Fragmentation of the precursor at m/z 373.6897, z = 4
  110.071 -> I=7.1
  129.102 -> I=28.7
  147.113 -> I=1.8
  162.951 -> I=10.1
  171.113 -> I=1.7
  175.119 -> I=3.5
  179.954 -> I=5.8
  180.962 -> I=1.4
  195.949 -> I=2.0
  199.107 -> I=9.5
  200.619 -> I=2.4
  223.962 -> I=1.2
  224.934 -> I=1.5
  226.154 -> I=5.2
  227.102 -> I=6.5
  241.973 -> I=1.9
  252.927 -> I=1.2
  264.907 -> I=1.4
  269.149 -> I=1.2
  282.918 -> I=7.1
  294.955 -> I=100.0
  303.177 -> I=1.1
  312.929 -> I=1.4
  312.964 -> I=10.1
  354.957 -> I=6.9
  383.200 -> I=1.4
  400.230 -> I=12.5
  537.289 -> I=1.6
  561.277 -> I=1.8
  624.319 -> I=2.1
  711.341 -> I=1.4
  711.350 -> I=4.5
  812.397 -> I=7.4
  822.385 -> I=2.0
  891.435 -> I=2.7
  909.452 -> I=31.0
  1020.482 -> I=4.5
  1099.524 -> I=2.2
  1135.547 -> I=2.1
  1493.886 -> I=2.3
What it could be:
* MPKPEPTSSHPQR 99%
Chemical formula: C63H102N20O20S
Precursor mass error: -0.2 ppm
Matched intensity: 28%
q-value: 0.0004
Precursor neutral mass: 1490.730 Da
Marked peaks: {"Imm-H": 110.07, "y1": 175.12, "y3++": 200.62, "y4++": 269.15, "y2": 303.18, "y3-NH3": 383.20, "y3": 400.23, "y4": 537.29, "y5": 624.32, "y6": 711.35, "y7": 812.40, "y8-H2O": 891.44, "y8": 909.45, "y9-H2O": 1020.48, "y10": 1135.55}

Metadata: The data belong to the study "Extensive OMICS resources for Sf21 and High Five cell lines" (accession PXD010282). The study covers Spodoptera frugiperda and Trichoplusia ni. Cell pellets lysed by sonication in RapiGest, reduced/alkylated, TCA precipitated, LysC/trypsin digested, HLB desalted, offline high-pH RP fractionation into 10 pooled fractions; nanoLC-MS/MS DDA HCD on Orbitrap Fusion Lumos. Sample conditions: strain: Sf21; material: cells; extract: tryptic peptides, high pH reversed-phase prefractionated; method: MaxQuant Andromeda peak list, HCD FTMS. Cleavage enzyme: trypsin. Note that fragments of known charge are reported as if singly charged.